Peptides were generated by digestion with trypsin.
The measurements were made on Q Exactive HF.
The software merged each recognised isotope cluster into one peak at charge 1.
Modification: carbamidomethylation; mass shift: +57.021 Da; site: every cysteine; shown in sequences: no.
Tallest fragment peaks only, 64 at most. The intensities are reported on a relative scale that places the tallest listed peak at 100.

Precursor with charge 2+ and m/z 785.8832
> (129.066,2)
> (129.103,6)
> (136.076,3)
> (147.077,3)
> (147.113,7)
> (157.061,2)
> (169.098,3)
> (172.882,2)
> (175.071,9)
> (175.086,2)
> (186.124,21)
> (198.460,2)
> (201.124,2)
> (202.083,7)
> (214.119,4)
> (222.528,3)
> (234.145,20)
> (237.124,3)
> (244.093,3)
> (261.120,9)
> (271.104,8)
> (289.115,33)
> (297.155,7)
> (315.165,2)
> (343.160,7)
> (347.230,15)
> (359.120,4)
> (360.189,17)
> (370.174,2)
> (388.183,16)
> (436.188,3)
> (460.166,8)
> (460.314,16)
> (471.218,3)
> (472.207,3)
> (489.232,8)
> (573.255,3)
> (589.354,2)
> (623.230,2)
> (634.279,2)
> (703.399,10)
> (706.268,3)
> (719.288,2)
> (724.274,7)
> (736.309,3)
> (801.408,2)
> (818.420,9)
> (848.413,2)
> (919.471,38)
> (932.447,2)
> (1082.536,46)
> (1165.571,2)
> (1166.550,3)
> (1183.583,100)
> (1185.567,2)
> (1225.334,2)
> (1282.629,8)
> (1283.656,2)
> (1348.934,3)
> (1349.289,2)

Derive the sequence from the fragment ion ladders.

Converting the precursor at m/z 785.8832 (2+) to neutral mass gives 1569.752 Da.

Series: y; read from: C-terminus; start: water plus a proton (19.018):
y1 147.113: +128.095 = K
y2 234.145: +87.032 = S
y3 347.230: +113.085 = L/I
y4 460.314: +113.084 = L/I
y5 589.354: +129.040 = E
y6 703.399: +114.045 = N
y7 818.420: +115.021 = D
y8 919.471: +101.051 = T
y9 1082.536: +163.065 = Y
y10 1183.583: +101.047 = T
Remainder from the last y ion to MH+: 387.18 = a stretch that the mass alone does not identify

From a start of one proton (1.007), the b ions read from the N-terminal end:
b2 175.071: +174.064 = a mass that would fit S + S
b3 289.115: +114.044 = N
b4 388.183: +99.068 = V
b5 489.232: +101.049 = T

Reading, N- to C-terminus: (174.064 Da)NVTYTDNELLSK (unresolved stretches are given as masses). Each L may be isoleucine.

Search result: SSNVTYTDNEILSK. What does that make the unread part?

The gap of 174.064 is SS, calculated 174.064.
Peptide mass: 1569.752 Da (calculated).

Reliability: 99%
Fragment ions:
1183.58 y10
1082.54 y9
919.47 y8
289.12 b3
186.12 internal NV-CO
234.15 y2
360.19 a4
460.31 y4
388.18 b4
347.23 y3
703.40 y6
175.07 b2
818.42 y7
261.12 a3
271.10 b3-H2O
460.17 internal TDNE
489.23 b5
202.08 internal SN
147.11 y1
297.16 internal NVT-H2O
129.10 y1-H2O
214.12 internal NV
359.12 internal DNE
471.22 b5-H2O
472.21 b5-NH3
244.09 internal NE
1166.55 y10-NH3
136.08 Y immonium
147.08 a2
736.31 b7-NH3
201.12 internal VT
1165.57 y10-H2O
589.35 y5
634.28 b6-H2O
315.17 internal NVT
157.06 b2-H2O
801.41 y7-NH3
370.17 b4-H2O